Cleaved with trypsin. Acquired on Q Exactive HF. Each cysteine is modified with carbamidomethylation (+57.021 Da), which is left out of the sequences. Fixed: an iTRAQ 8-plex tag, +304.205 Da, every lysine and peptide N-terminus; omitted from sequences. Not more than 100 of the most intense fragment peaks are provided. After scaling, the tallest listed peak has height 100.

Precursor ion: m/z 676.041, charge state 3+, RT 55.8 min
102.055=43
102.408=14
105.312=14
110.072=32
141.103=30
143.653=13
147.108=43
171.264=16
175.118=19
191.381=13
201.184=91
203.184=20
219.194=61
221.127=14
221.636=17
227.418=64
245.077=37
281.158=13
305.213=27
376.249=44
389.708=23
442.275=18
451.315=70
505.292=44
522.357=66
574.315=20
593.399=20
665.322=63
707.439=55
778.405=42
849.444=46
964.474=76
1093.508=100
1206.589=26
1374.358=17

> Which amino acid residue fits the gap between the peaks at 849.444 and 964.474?
Measured gap 115.030 versus residue mass 115.027: a match to aspartate (D).

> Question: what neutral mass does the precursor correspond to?
Take the m/z, subtract 1.00728, multiply what remains by 3, and you get 2025.101 Da.

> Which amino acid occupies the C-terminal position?
K = lysine.

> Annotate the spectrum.
imm. E 102.06 | int DE 245.08 | cleaved tag 305.21 | b1 376.25 | y1 451.32 | b2 505.29 | y2 522.36 | y3 593.40 | b3 665.32 | y4 707.44 | b4 778.41 | b5 849.44 | b6 964.47 | b7 1093.51 | b8 1206.59

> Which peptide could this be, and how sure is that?
AECLADELINAAK 99%

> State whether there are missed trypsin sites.
The peptide contains none.

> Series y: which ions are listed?
y1, y2, y3 and y4.

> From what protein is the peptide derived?
Small ribosomal subunit protein uS7 (A0A8C2PCS3), residues 203 to 215; the same sequence is also encoded elsewhere (other genes: 6).